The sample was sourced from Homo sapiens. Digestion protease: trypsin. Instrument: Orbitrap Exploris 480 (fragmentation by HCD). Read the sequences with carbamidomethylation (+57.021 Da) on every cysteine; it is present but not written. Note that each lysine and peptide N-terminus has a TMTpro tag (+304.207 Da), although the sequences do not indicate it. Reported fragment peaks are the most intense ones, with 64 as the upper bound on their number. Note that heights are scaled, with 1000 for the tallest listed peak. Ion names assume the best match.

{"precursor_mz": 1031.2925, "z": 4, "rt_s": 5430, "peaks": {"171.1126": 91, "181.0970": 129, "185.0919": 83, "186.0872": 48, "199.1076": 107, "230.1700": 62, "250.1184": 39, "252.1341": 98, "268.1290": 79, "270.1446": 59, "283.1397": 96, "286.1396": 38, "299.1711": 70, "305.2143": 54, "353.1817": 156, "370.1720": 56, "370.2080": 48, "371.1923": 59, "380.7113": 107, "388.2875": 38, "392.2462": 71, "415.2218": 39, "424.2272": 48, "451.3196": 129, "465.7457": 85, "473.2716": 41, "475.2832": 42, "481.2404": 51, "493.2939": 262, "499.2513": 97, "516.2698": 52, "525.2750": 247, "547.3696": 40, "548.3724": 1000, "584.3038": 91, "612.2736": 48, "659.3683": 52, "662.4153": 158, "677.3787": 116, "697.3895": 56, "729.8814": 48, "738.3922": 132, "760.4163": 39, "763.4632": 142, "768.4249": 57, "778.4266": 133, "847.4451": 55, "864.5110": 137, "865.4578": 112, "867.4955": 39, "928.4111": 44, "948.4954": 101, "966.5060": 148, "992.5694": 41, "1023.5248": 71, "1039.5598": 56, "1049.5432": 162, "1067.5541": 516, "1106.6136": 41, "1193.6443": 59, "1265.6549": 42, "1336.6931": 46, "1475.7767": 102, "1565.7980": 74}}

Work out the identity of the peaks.
451.3196 y1 +K, 548.3724 y2 +P, 662.4153 y3 +N, 763.4632 y4 +T, 864.5110 y5 +T, 992.5694 y6 +Q, 1106.6136 y7 +N, 1193.6443 y8 +S, 1475.7767 y11 +PGQ, 738.3922 y11^2+, 392.2462 b1 +S, 493.2939 b2 +T, 677.3787 b4 +PS, 778.4266 b5 +T, 865.4578 b6 +S, 966.5060 b7 +T, 1067.5541 b8 +T, 1265.6549 b10 +PT, 1336.6931 b11 +A, 1565.7980 b13 +TQ, 729.8814 y11-NH3^2+, 475.2832 b2-H2O, 659.3683 b4-H2O, 760.4163 b5-H2O, 847.4451 b6-H2O, 948.4954 b7-H2O, 1049.5432 b8-H2O, 1039.5598 a8, 171.1126 int LG, 181.0970 int TP-H2O, 185.0919 int PS, 186.0872 int GQ, 199.1076 int TP, 252.1341 int PTA-H2O, 268.1290 int TPS-H2O, 270.1446 int PTA, 283.1397 int PGQ, 286.1396 int TPS, 299.1711 int LGQ, 370.1720 int QSPG, 370.2080 int GQLA, 371.1923 int TPTA, 499.2513 int PTATQ, 584.3038 int PTSLGQ, 612.2736 int PGQSNQ, 305.2143 tag ion

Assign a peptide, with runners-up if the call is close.
* STPSTSTTPTATQPTSLGQLAVQSPGQSNQTTNPK - 99%

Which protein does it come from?
Pogo transposable element with ZNF domain (POGZ, Q7Z3K3), residues 251 to 285.

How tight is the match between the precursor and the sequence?
The theoretical m/z is 1031.2916, which gives an error of +0.9 ppm.

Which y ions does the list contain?
y1, y2, y3, y4, y5, y6, y7, y8 and y11.